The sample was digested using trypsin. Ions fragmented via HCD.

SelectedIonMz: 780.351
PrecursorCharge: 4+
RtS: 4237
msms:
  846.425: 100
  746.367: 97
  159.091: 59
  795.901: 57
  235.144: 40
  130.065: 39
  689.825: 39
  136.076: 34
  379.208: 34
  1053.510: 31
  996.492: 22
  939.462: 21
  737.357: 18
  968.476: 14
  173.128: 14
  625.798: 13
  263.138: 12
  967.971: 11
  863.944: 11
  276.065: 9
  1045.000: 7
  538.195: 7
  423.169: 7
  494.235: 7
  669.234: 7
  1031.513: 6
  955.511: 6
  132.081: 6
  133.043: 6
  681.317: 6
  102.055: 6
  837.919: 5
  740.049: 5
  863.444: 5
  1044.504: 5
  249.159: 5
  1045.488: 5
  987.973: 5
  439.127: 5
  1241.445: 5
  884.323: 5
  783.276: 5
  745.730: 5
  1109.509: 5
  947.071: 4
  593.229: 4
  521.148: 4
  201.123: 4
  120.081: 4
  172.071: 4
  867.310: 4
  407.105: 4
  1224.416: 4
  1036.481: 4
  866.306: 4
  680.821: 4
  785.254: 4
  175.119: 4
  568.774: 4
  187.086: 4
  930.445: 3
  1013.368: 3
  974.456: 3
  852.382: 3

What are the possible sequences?
VYC[Carbamidomethyl]DMNTENGGWTVIQNRQDGSVDFGR
Confidence: 99%
Alternatives: none found

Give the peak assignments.
175.12  y1
379.21  y3
494.24  y4
737.36  y7
852.38  y8
568.77  y10(2+)
625.80  y11(2+)
689.83  y12(2+)
746.37  y13(2+)
795.90  y14(2+)
846.43  y15(2+)
939.46  y16(2+)
967.97  y17(2+)
996.49  y18(2+)
1053.51  y19(2+)
263.14  b2
423.17  b3
538.20  b4
669.23  b5
783.28  b6
884.32  b7
1013.37  b8
1241.45  b11
680.82  y12-H2O(2+)
681.32  y12-NH3(2+)
837.92  y15-NH3(2+)
987.97  y18-NH3(2+)
1044.50  y19-H2O(2+)
1045.00  y19-NH3(2+)
1109.51  y20-NH3(2+)
866.31  b7-H2O
1224.42  b11-NH3
235.14  a2
172.07  int NG
173.13  int TV-CO
201.12  int TV
276.07  int C[Carbamidomethyl]D
407.11  int C[Carbamidomethyl]DM
439.13  int YC[Carbamidomethyl]D
521.15  int C[Carbamidomethyl]DMN
102.06  imm. E
120.08  imm. F
133.04  imm. C(cam)
136.08  imm. Y
159.09  imm. W
867.31  b7-H2O M+1
968.48  y17(2+) M+1

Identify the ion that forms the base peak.
m/z 846.425 = y15(2+); the last 15 residues (TVIQNRQDGSVDFGR), charge 2+.